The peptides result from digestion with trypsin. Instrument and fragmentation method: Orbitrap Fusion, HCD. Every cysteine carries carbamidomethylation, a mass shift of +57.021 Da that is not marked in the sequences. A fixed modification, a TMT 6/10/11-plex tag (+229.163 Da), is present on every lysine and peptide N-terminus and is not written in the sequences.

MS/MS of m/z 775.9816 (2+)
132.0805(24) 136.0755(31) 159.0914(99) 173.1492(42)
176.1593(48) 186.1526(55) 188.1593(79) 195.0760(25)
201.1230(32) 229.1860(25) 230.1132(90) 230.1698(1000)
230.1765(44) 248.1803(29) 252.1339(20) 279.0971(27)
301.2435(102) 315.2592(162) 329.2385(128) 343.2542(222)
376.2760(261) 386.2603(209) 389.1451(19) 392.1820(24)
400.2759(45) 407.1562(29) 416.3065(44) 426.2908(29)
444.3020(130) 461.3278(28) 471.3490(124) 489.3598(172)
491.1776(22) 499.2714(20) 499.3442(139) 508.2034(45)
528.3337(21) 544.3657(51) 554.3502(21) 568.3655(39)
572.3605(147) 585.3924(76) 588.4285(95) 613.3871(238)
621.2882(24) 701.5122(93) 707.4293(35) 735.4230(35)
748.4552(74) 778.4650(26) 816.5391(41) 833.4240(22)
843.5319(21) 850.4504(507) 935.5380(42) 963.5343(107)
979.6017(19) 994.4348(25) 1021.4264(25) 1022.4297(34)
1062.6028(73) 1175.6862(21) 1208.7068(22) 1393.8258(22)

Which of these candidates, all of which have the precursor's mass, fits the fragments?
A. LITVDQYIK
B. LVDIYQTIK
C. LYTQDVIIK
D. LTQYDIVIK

It is D, LTQYDIVIK.

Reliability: firm, 99%
Matched peaks: 136.0755 [imm(Y)]; 230.1132 [internal-TQ]; 230.1698 [whole tag]; 279.0971 [internal-YD]; 315.2592 [a1]; 343.2542 [b1]; 376.2760 [y1]; 392.1820 [internal-YDI]; 407.1562 [internal-QYD]; 416.3065 [a2]; 426.2908 [b2-H2O]; 444.3020 [b2]; 471.3490 [y2-H2O]; 489.3598 [y2]; 508.2034 [internal-TQYD]; 544.3657 [a3]; 554.3502 [b3-H2O]; 572.3605 [b3]; 588.4285 [y3]; 701.5122 [y4]; 707.4293 [a4]; 735.4230 [b4]; 816.5391 [y5]; 833.4240 [b5-NH3]; 850.4504 [b5]; 935.5380 [a6]; 963.5343 [b6]; 979.6017 [y6]; 1062.6028 [b7]; 1175.6862 [b8]; 1208.7068 [y8]